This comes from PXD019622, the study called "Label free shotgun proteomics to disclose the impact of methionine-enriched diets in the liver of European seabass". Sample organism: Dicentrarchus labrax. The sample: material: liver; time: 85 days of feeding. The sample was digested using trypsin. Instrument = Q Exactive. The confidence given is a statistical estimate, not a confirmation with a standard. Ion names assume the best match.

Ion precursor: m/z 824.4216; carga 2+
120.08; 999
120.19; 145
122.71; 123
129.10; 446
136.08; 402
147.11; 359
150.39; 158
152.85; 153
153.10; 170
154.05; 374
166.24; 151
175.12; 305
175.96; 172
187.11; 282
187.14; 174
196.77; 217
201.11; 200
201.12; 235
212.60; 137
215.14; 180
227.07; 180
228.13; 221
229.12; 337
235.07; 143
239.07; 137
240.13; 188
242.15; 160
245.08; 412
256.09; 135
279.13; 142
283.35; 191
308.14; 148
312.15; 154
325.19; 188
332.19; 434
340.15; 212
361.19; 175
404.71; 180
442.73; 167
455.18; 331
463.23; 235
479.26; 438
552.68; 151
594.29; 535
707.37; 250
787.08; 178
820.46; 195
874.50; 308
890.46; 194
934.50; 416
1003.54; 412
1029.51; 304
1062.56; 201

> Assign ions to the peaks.
120.08  immonium F
129.10  y1-H2O
147.11  y1
227.07  b2-H2O
245.08  b2
332.19  y3
340.15  b3-H2O
455.18  b4-H2O
479.26  y4
594.29  y5
707.37  y6
820.46  y7
934.50  y8
1062.56  y9

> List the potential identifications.
EDIDLQNLIDFGQK (prob. 0.90)